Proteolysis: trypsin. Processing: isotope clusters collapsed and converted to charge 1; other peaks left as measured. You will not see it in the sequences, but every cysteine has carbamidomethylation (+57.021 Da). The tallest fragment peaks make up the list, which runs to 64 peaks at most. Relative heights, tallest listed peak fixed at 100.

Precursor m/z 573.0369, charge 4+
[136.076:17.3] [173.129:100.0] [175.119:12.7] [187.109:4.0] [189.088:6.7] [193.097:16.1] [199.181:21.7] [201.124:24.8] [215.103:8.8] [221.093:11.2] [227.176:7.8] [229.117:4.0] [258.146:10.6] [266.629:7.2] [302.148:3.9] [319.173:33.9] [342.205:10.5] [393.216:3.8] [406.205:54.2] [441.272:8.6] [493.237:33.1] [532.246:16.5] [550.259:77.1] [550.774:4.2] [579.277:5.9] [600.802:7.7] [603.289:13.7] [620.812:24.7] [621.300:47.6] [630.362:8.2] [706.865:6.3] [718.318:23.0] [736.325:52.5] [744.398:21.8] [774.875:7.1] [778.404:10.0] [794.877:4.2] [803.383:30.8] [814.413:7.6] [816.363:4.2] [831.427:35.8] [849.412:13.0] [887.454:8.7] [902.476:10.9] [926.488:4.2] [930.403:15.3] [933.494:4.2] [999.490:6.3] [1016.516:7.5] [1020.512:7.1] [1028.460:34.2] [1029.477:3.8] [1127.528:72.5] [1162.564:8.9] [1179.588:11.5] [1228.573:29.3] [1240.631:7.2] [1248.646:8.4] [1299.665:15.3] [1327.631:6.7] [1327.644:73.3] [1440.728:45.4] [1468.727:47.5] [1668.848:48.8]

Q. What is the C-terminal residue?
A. Arginine, i.e. R.

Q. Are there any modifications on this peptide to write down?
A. No, none to report.

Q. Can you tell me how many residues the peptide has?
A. 22 residues in total.

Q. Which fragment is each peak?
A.
175.119,y1
319.173,y3
406.205,y4
493.237,y5
621.300,y7
736.325,y8
849.412,y9
1016.516,y19++
201.124,b2
258.146,b3
550.259,b5
579.277,b10++
1228.573,b11
1327.644,b12
1440.728,b13
1668.848,b15
302.148,y3-NH3
266.629,y6-H2O++
603.289,y7-H2O
718.318,y8-H2O
532.246,b5-H2O
173.129,a2
187.109,internal SV
193.097,internal GY-CO
199.181,internal II-CO
221.093,internal GY
227.176,internal II
229.117,internal ID
342.205,internal IID
441.272,internal VIID
136.076,Y immonium

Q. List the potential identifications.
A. SLGYESVFHHAVIIDAGSSGSR
Probability: 99%